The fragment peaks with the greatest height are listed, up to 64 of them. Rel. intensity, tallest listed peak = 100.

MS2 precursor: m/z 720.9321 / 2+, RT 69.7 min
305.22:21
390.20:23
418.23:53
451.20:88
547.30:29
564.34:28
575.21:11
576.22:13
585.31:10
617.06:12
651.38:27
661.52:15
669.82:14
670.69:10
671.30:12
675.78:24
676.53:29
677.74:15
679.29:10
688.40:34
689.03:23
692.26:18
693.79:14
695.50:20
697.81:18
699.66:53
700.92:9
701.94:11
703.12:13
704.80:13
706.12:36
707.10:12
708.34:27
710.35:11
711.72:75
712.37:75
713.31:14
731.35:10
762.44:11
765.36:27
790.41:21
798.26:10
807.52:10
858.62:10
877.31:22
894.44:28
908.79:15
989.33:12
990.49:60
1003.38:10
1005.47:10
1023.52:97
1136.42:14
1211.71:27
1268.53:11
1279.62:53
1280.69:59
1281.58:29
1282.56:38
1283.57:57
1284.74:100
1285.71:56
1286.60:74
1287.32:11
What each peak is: {"451.20": "y1 +K(tmtpro)", "564.34": "y2 +L", "651.38": "y3 +S", "765.36": "y4 +N", "894.44": "y5 +E", "1023.52": "y6 +E", "418.23": "b1 +(tmtpro)-I", "547.30": "b2 +E", "790.41": "b4 +EN", "877.31": "b5 +S", "990.49": "b6 +L", "1005.47": "y6-H2O", "390.20": "a1", "711.72": "parent-H2O^2"}
Sequences that fit:
  (tmtpro)-IEENSLK(tmtpro), 99%
Molecular formula: C51[13C]14H111N11[15N]4O20
Calculated monoisotopic mass: 1439.8481 Da
Mass error: +1.1 ppm
Bond coverage: 6 of 6
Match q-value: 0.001

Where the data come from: Biological source: Mus musculus. Conditions of this sample: strain: E14 embryonic stem cells, DPY30-mAID; material: cells; extract: immunoprecipitate; mixed conditions: vehicle (DMSO) 0 h and auxin 8 h; anti-RNA polymerase II and IgG control pull-downs. Enzyme used for proteolysis: trypsin. Mass spectrometer: Orbitrap Fusion Lumos. Fragmentation method: CID. MS2 resolution: low (0.5 m/z tolerance).